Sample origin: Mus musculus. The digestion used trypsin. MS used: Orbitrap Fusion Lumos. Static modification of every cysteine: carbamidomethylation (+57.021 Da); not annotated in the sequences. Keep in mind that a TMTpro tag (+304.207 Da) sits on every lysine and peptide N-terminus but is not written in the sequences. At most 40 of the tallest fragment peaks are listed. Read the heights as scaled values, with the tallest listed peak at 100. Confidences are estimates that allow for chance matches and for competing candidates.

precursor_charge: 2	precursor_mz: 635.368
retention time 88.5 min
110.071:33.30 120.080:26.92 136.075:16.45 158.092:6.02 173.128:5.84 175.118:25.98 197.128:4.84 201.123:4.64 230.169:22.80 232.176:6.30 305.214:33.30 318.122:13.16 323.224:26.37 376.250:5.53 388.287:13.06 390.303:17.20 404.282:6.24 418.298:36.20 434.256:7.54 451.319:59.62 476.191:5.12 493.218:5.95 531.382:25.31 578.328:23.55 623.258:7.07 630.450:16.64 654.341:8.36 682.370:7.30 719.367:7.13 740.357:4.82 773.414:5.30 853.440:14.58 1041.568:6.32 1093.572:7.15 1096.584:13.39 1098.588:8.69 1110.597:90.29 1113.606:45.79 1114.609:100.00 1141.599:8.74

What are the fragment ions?
y1 (175.118), y4 (493.218), b1 (418.298), b2 (531.382), b3 (630.450), y1-NH3 (158.092), y2-NH3 (318.122), y4-NH3 (476.191), y5-NH3 (623.258), a1 (390.303), immonium F (120.080), cleaved tag (305.214)

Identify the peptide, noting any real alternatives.
IIVFSACR (very strong, 99%)